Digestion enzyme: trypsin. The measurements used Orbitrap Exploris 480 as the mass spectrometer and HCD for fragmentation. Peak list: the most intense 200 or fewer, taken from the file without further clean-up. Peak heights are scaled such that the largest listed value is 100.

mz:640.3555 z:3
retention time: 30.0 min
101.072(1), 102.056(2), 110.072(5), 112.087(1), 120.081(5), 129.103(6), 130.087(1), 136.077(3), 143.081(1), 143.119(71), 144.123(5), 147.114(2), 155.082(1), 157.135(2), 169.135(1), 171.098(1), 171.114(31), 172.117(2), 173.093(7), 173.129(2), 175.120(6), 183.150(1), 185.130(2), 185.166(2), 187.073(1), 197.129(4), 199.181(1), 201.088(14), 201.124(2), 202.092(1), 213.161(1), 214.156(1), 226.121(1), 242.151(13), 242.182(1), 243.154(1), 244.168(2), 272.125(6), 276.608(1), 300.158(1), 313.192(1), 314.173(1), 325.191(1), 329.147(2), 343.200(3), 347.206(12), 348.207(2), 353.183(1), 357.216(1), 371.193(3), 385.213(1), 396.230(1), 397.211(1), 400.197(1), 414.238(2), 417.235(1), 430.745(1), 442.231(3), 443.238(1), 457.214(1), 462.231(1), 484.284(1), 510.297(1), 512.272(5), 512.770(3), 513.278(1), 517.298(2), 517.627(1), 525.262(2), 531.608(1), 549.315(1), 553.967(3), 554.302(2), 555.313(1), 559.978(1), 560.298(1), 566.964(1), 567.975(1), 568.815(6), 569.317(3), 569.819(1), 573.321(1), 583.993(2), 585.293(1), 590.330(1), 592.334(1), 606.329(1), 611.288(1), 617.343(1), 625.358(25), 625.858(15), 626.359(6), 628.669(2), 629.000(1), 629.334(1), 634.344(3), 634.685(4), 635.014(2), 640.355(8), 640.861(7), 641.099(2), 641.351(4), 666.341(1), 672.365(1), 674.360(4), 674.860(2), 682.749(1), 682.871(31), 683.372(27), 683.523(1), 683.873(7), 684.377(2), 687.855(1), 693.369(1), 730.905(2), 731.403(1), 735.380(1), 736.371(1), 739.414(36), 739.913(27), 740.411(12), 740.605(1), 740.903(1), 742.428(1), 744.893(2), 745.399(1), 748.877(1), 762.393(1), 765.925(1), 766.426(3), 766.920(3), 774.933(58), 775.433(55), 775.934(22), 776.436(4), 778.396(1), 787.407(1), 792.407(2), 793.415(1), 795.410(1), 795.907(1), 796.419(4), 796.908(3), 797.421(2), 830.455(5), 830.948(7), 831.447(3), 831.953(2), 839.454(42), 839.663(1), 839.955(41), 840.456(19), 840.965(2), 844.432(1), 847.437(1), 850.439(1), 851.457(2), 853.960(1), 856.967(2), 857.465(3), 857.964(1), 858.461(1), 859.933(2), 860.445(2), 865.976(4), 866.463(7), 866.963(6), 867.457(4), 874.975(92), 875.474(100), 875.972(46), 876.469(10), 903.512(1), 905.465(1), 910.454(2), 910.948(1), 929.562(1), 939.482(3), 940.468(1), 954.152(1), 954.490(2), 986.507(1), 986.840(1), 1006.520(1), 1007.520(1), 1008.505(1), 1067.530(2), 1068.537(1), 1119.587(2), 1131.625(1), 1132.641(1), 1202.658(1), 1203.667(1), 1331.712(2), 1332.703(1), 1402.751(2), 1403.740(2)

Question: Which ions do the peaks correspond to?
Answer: imm E = 102.056; imm R-NH3 = 112.087; imm Y = 136.077; a2 = 143.119; a2 isotope = 144.123; int TA-H2O = 155.082; int IA-CO = 157.135; b2 = 171.114; b2 isotope = 172.117; int TA = 173.093; y1 = 175.120; int IA = 185.130; int AE = 201.088; int AE isotope = 202.092; a3 = 214.156; b3 = 242.151; b3 isotope = 243.154; int AEA = 272.125; int AID = 300.158; int IAE = 314.173; a4 = 343.200; y3 = 347.206; y3 isotope = 348.207; b4-H2O = 353.183; b4 = 371.193; int IAEA = 385.213; a5 = 414.238; y7++ = 430.745; b5 = 442.231; b5 isotope = 443.238; y4 = 462.231; y8++ = 512.272; y8++ isotope = 512.770; b6 = 555.313; y9-NH3++ = 560.298; y9++ = 568.815; y9++ isotope = 569.317; y9++ 2nd isotope = 569.819; y5 = 590.330; y10++ = 625.358; y10++ isotope = 625.858; y10++ 2nd isotope = 626.359; parent-H2O+++ = 634.344; parent+++ = 640.355; y11-NH3++ = 674.360; y11-NH3++ isotope = 674.860; y11++ = 682.871; y11++ isotope = 683.372; y11++ 2nd isotope = 683.873; y11++ 3rd isotope = 684.377; y12-NH3++ = 730.905; y12-NH3++ isotope = 731.403; y12++ = 739.414; y12++ isotope = 739.913; y12++ 2nd isotope = 740.411; y13-H2O++ = 765.925; y13-NH3++ = 766.426; y13++ = 774.933; y13++ isotope = 775.433; y13++ 2nd isotope = 775.934; y13++ 3rd isotope = 776.436; y14-H2O++ = 830.455; y14-NH3++ = 830.948; y14-NH3++ isotope = 831.447; y14-NH3++ 2nd isotope = 831.953; y14++ = 839.454; y14++ isotope = 839.955; y14++ 2nd isotope = 840.456; y14++ 3rd isotope = 840.965; y15-NH3++ = 866.463; y15-NH3++ isotope = 866.963; y15++ = 874.975; y15++ isotope = 875.474; y15++ 2nd isotope = 875.972; y15++ 3rd isotope = 876.469; y8-NH3 = 1006.520; y8-NH3 isotope = 1007.520; y9-NH3 = 1119.587

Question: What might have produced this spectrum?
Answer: {"GIAEAIDLLYNRKDTAR": 0.99}
Apparently also in the isolation window: VIQFGEGNFLR, 2+, precursor 640.35. Ions: b2 = 213.161; y4 = 549.315; y6 = 735.380; y7 = 792.407; y9 = 1067.530